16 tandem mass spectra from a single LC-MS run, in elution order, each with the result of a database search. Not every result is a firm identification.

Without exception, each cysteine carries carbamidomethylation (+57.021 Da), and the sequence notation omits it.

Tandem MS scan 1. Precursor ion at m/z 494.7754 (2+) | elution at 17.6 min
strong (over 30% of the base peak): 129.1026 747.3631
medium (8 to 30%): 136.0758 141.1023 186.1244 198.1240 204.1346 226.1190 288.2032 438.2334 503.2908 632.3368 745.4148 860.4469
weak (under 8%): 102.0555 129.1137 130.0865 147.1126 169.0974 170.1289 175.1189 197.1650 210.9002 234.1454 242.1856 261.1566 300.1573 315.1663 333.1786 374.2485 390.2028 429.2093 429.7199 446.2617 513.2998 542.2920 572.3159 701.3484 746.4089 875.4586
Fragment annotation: y1 175.1189, y4 503.2908, y5 632.3368, y6 747.3631, y7 875.4586, y7++ 438.2334, b2 242.1856, y7-NH3++ 429.7199, E immonium 102.0555, R immonium 129.1137
Peptide: LKDELQSR
Reliability: 0.95
Intensity explained: 26%; Bonds covered: 5 of 7; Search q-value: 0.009; Taxon: Clostridioides difficile; Measured neutral mass: 987.536 Da

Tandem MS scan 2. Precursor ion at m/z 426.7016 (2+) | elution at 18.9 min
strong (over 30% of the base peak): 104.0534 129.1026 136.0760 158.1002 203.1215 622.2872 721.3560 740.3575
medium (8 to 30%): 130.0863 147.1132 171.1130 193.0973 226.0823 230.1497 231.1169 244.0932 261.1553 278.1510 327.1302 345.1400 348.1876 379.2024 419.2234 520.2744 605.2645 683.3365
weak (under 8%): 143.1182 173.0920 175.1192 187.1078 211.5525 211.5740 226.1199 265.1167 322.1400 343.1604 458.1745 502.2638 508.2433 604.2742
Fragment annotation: y1 147.1132, y2 278.1510, y3 379.2024, y4 508.2433, y5 622.2872, y6 721.3560, b2 231.1169, y1-H2O 129.1026, y1-NH3 130.0863, y5-H2O 604.2742, y5-NH3 605.2645, a2 203.1215, internal NE-H2O 226.0823, internal NE 244.0932, internal NET-H2O 327.1302, internal VNE 343.1604, internal NET 345.1400, M immonium 104.0534
Peptide: MVNETMK
Reliability: 0.98
Intensity explained: 56%; Bonds covered: 6 of 6; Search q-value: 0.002; Taxon: Clostridioides difficile; Measured neutral mass: 851.389 Da

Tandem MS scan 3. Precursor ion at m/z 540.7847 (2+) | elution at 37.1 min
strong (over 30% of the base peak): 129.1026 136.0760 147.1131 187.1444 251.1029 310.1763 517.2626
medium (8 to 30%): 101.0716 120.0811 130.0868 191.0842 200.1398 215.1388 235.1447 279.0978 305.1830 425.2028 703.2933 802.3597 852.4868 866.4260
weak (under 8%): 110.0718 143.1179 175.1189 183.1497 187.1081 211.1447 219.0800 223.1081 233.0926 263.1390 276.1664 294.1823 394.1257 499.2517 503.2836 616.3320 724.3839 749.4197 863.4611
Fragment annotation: y1 147.1131, y3 305.1830, y5 517.2626, y6 616.3320, y8 866.4260, b2 215.1388, y1-H2O 129.1026, y1-NH3 130.0868, y5-H2O 499.2517, y8-NH3++ 425.2028, a2 187.1444, Y immonium 136.0760
Peptide: TISYVPDGTK
Reliability: 0.75
Measured neutral mass: 1079.555 Da

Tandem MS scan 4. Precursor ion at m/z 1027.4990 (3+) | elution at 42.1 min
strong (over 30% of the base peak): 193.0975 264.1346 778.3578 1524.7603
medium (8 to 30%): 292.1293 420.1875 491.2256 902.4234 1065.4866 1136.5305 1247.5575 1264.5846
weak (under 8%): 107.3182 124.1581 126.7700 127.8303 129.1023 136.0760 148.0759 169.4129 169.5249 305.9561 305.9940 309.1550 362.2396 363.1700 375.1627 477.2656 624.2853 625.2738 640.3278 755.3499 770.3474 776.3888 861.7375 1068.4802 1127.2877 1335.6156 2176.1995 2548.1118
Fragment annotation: none
Peptide: no confident match
Measured neutral mass: 3079.475 Da

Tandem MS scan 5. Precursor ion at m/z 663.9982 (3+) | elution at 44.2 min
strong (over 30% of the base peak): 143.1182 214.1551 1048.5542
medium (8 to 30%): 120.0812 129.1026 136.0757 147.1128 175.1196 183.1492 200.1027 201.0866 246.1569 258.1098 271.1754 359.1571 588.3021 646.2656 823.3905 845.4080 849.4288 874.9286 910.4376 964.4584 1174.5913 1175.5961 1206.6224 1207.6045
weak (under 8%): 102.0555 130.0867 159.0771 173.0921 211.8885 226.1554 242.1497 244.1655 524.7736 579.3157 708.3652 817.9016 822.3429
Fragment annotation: none
Peptide: unidentified
Measured neutral mass: 1988.973 Da

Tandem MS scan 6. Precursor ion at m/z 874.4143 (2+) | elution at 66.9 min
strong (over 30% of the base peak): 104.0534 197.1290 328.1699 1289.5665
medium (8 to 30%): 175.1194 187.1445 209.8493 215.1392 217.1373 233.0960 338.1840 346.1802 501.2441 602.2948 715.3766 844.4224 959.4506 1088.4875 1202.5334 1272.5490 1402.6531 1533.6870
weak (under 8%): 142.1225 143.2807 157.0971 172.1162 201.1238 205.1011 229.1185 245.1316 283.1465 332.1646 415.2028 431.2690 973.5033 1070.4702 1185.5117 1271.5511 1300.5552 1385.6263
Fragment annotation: none
Peptide: unknown
Measured neutral mass: 1746.814 Da

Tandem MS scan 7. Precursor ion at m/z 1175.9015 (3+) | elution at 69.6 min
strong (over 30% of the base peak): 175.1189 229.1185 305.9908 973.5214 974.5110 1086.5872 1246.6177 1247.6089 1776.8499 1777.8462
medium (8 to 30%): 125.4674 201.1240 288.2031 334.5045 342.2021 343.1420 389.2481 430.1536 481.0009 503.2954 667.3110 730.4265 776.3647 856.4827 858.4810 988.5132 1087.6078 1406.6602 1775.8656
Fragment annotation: none
Peptide: not identified
Measured neutral mass: 3524.683 Da

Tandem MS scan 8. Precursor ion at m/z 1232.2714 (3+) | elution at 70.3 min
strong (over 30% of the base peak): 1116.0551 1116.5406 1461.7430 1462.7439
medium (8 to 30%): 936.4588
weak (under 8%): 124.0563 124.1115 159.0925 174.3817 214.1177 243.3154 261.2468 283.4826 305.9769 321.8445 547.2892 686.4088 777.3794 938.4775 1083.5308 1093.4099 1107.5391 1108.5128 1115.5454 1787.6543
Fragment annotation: none
Peptide: not identified
Measured neutral mass: 3693.792 Da

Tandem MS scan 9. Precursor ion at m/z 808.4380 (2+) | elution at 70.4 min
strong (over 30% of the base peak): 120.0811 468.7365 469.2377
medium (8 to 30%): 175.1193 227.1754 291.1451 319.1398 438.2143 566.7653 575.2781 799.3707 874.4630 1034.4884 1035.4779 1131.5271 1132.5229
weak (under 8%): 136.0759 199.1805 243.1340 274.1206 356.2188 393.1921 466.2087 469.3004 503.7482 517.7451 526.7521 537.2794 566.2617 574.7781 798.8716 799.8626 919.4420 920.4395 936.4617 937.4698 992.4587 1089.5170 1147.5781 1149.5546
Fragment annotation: y8 874.4630, y9 1034.4884, y9++ 517.7451, y10 1147.5781, b2 227.1754, b4 469.3004, a2 199.1805
Peptide: ILLELCPTSNVQTK
Reliability: 0.80
Measured neutral mass: 1614.861 Da

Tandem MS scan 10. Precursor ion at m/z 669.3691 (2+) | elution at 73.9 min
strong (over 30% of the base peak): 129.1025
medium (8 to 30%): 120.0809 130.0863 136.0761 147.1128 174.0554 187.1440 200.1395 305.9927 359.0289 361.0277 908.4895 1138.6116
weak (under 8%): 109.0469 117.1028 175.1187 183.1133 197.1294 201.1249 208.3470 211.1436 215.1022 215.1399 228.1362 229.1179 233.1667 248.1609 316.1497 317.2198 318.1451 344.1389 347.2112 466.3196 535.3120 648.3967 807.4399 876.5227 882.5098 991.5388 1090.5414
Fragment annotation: y1 147.1128, y2 248.1609, y5 535.3120, y6 648.3967, y8 876.5227, y9 991.5388, y10 1138.6116, b2 200.1395, b3 347.2112, y1-H2O 129.1025, y1-NH3 130.0863, b2-NH3 183.1133, F immonium 120.0809
Peptide: AKFDDIISSLTK
Reliability: 0.95
Intensity explained: 51%; Bonds covered: 7 of 11; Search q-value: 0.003; Taxon: Clostridioides difficile; Measured neutral mass: 1336.724 Da

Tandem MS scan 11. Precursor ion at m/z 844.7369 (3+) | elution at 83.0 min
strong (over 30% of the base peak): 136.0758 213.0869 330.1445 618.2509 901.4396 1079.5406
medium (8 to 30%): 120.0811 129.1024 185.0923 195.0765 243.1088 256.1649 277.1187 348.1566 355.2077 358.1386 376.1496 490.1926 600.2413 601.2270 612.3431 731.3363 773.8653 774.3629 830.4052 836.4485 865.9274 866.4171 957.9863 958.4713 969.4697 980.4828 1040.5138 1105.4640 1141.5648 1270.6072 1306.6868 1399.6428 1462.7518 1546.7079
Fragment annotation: none
Peptide: unassigned
Measured neutral mass: 2531.189 Da

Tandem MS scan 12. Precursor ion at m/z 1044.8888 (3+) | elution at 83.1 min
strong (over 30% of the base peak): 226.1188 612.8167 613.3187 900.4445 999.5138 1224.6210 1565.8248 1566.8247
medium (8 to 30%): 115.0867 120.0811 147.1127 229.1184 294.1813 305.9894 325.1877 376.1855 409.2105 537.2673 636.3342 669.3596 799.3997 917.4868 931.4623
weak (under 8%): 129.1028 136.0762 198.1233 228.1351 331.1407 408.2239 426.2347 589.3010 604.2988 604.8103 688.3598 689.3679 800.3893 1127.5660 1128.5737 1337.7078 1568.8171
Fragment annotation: none
Peptide: unassigned
Measured neutral mass: 3131.645 Da

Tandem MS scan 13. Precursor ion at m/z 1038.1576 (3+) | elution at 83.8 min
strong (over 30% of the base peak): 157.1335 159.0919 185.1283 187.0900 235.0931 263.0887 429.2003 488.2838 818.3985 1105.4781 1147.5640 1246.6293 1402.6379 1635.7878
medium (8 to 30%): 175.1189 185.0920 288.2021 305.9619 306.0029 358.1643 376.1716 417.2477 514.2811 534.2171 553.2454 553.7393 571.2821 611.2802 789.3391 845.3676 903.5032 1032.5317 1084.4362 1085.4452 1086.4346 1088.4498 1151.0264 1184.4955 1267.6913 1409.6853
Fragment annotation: none
Peptide: no peptide assigned
Measured neutral mass: 3111.451 Da

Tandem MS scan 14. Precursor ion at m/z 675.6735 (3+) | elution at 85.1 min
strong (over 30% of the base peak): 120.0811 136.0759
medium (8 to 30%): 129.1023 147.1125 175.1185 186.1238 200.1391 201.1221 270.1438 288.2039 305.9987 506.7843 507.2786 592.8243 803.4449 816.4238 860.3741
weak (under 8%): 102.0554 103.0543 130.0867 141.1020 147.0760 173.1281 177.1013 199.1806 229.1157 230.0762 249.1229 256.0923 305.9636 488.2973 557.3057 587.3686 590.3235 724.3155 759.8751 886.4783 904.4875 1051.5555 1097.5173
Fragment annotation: none
Peptide: unidentified
Measured neutral mass: 2023.999 Da

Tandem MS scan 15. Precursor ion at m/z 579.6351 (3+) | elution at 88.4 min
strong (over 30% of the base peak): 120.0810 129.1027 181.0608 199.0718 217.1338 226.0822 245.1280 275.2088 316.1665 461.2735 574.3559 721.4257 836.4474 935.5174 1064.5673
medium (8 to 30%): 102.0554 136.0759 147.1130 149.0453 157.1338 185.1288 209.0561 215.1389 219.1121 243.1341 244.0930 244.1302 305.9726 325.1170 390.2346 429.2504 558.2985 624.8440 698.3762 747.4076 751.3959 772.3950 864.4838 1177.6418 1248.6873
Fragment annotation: none
Peptide: not identified
Measured neutral mass: 1735.883 Da

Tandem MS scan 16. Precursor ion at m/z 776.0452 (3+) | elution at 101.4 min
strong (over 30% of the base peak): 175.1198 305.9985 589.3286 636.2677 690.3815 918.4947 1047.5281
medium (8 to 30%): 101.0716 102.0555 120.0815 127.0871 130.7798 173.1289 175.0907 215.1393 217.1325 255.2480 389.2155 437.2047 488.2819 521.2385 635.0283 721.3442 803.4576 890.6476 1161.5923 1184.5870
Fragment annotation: y1 175.1198, y3 389.2155, y4 488.2819, y5 589.3286, y6 690.3815, y7 803.4576, y8 918.4947, y9 1047.5281, a2 175.0907, internal LT 215.1393, internal PFFE 521.2385, internal PFFED 636.2677, Q immonium 101.0716, E immonium 102.0555, F immonium 120.0815
Peptide: AMQPFFEDISLEDLTTVVDR
Reliability: 0.90
Intensity explained: 72%; Bonds covered: 8 of 19; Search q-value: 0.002; Measured neutral mass: 2325.114 Da

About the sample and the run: Taxonomy: Clostridioides difficile 630. The study characterises CotL, a spore coat protein of Clostridioides difficile needed for assembly of the spore coat and exosporium. Shotgun proteomics of purified spores was used to identify spore proteins. Only one run, from strain 630 spores, is deposited here. Sample details: strain: 630; material: spores; extract: total spore proteins, urea 8 M. Protease for the digest: trypsin. Note that the data were acquired on Q Exactive HF with HCD fragmentation.